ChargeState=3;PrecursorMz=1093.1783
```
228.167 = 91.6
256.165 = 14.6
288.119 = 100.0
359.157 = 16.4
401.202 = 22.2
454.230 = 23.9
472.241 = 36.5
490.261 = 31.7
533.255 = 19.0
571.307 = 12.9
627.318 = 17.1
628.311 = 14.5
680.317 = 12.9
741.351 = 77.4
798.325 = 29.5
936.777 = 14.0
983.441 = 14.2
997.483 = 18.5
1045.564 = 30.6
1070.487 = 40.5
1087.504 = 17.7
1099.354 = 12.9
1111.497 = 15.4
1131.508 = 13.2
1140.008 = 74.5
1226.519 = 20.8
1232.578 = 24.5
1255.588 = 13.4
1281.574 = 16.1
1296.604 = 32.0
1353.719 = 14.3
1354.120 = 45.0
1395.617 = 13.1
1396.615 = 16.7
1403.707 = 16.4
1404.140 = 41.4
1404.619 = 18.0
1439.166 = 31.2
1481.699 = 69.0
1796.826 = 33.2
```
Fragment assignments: {"y4": 490.26, "y5 +H": 627.32, "y9": 1070.49, "y11 +GK": 1255.59, "y11(2+)": 628.31, "y13 +PE": 1481.70, "y13(2+)": 741.35, "y21(2+)": 1140.01, "y23(2+) +GK": 1232.58, "y25(2+) +GA": 1296.60, "y26(2+) +D": 1354.12, "y28(2+) +AV": 1439.17, "b3 +SEA": 288.12, "b4 +L": 401.20, "b5 +A": 472.24, "b6 +V": 571.31, "b19": 1796.83, "y21-17(2+)": 1131.51, "b5-18": 454.23, "precursor-17(3+)": 1087.50, "int(ALA)": 256.17}
Plausible peptides:
  SEALAVDGAGKPGAEEAQDPEGKGEQEHSQQK, good, 90%
PTMs: none | Molecular formula: C134H213N41O55 | Backbone bonds with an ion: 12 of 31 | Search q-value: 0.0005 | Protein match: Chromogranin-A (CHGA, P10645) | Protein positions: 272-303 | Observed mass: 3276.513 Da

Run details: The biological material was derived from Homo sapiens. Proteins were digested with trypsin. Fragmentation: HCD.